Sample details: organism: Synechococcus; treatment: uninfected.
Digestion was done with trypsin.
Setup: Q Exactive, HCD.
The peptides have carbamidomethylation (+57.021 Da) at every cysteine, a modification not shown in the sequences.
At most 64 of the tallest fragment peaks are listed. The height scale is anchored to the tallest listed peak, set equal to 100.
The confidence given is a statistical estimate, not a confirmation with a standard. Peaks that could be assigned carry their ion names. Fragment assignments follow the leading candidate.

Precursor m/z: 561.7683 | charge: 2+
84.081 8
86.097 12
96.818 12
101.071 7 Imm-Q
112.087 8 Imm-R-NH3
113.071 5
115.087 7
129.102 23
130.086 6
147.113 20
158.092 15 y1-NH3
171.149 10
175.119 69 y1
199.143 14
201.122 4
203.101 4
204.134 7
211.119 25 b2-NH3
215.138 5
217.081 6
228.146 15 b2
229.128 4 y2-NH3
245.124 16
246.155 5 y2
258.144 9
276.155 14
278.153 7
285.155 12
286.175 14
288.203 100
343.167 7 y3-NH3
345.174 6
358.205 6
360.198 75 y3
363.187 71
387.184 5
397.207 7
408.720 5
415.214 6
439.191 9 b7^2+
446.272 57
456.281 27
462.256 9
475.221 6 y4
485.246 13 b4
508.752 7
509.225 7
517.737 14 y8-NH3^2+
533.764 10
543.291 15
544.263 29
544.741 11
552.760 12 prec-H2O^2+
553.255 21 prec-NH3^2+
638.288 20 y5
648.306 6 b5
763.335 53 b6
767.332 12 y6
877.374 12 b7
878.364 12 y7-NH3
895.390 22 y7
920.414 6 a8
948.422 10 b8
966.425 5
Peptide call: ARQEYDNAR
Confidence: near certain, 99%
Modified residues: none
Mass error: +0.6 ppm
Explained intensity: 44%
Cleavages seen: 7 of 8
Neutral mass: 1121.522 Da
Stretches of unproven order: A1-R2